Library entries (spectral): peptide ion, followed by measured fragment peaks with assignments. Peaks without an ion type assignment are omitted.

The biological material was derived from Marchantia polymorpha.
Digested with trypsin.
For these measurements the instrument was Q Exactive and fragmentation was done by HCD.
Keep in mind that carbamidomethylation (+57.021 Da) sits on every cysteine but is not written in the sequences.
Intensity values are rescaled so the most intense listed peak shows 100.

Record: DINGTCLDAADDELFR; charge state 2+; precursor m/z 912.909
102.056	9	Imm-E
120.081	26	Imm-F
133.043	14	Imm-C(cam)
172.073	17	int(NG)
175.120	37	y1
200.140	13	int(IN-CO)
201.123	100	a2
228.136	17	int(IN)
229.119	34	b2
255.110	17	int(NGT-H2O)
273.120	15	int(NGT)
322.189	25	y2
343.163	18	b3
400.184	14	b4
435.275	11	y3
501.223	14	b5
564.312	26	y4
644.236	13	b6-NH3
679.339	25	y5
794.369	36	y6
865.405	37	y7
936.443	66	y8
1034.445	10	y9-NH3
1051.470	97	y9
1164.554	42	y10
1324.587	44	y11
1425.653	14	y12
1482.634	11	y13
Estimated confidence: near certain, 99%

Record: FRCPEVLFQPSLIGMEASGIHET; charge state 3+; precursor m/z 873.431
101.072	25	Imm-Q
110.072	21	Imm-H
120.081	100	Imm-F
157.097	11	int(PS-CO)
167.082	21	int(PS-H2O)
171.114	10	int(IG)
185.092	19	int(PS)
199.181	10	int(LI-CO)
227.104	6	int(PE)
227.177	8	int(LI)
231.099	9	y2-H2O
233.165	15	int(LF-CO)
261.160	15	int(LF)
267.109	15	int(HE)
276.135	39	int(FQ)
280.166	32	int(PSL-H2O)
298.177	31	int(PSL)
386.168	63	y3
389.220	8	int(LFQ)
395.191	13	b6 2+
411.260	13	int(PSLI)
451.732	17	b7 2+
525.266	13	b8 2+
525.769	16	b8 2+ isotope
556.275	18	y5
589.297	21	b9 2+
643.306	24	y6
672.331	8	b11-H2O 2+
672.831	9	y13 2+
681.334	6	b11 2+
690.304	18	b5
714.341	24	y7
721.358	14	y14 2+
728.872	6	b12-H2O 2+
776.378	6	y15-H2O 2+
789.375	38	b6
843.390	18	y8
902.458	58	b7
974.426	18	y9
1021.529	9	a8
1031.450	69	y10
1049.525	37	b8
1051.511	6	b19-H2O 2+
1144.540	24	y11
1177.587	68	b9
1441.704	27	y14
Estimated confidence: near certain, 99%

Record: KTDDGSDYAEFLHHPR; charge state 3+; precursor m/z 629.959
102.056	13	Imm-E
110.072	27	Imm-H
120.081	100	Imm-F
136.076	29	Imm-Y
173.093	10	b3 2+
175.119	34	y1
272.172	22	y2
273.649	13	y4 2+
409.232	21	y3
546.290	20	y4
806.439	10	y6
935.480	8	y7
Estimated confidence: near certain, 99%

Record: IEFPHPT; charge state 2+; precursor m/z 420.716
102.056	17	y1-H2O
110.072	35	Imm-H
120.081	76	Imm-F
215.140	100	a2
217.118	69	y2
243.135	67	b2
336.168	35	y3-H2O
354.178	37	y3
382.189	34	int(FPH)
451.231	41	y4
511.229	18	int(EFPH)
598.299	14	y5
709.329	22	y6-H2O
727.336	25	y6
Estimated confidence: near certain, 99%